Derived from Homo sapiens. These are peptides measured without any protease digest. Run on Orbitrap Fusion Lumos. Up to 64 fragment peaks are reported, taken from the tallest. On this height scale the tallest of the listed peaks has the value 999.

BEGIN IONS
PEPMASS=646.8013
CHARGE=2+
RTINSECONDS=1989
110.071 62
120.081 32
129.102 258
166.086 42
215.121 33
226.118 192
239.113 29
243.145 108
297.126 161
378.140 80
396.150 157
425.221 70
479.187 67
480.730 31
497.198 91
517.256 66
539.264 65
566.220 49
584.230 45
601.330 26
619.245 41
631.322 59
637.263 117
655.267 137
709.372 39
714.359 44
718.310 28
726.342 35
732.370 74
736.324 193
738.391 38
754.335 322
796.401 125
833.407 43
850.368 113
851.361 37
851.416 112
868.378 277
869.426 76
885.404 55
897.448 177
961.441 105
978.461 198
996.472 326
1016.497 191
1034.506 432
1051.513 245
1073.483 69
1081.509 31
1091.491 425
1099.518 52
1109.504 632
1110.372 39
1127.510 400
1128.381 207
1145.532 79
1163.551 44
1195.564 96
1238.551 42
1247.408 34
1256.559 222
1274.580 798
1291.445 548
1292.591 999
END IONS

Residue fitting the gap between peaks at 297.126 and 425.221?
Gap 128.095: lysine (K), residue mass 128.095.

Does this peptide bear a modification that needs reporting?
No modifications to list.

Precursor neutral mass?
Mass (neutral) 1291.588 Da, computed as (m/z − 1.00728) × 2.

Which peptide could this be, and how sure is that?
EEHTSAVNKMF
Estimated confidence: very strong
Alternatives: none found

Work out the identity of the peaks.
110.07 H immonium
120.08 F immonium
166.09 y_1+
239.11 int HT
243.15 int NK
297.13 y_2+
378.14 b_3-H2O+
396.15 b_3+
425.22 y_3+
479.19 b_4-H2O+
497.20 b_4+
539.26 y_4+
566.22 b_5-H2O+
584.23 b_5+
637.26 b_6-H2O+
655.27 b_6+
709.37 y_6+
726.34 a_7+
736.32 b_7-H2O+
754.34 b_7+
796.40 y_7+
850.37 b_8-H2O+
868.38 b_8+
897.45 y_8+
978.46 b_9-H2O+
996.47 b_9+
1016.50 y_9-H2O+
1034.51 y_9+
1099.52 a_10+
1109.50 b_10-H2O+
1127.51 b_10+
1145.53 y_10-H2O+
1163.55 y_10+
1292.59 p+

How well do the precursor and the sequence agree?
The calculated m/z is 646.8006, so the error is +1.1 ppm.

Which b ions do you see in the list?
b3, b4, b5, b6, b7, b8, b9 and b10.

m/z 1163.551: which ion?
What appears at m/z 1163.551 is y_10+, namely the last 10 residues (EHTSAVNKMF), charge 1+.

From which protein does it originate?
F-box only protein 4 (FBXO4, Q9UKT5), residues 249 to 259.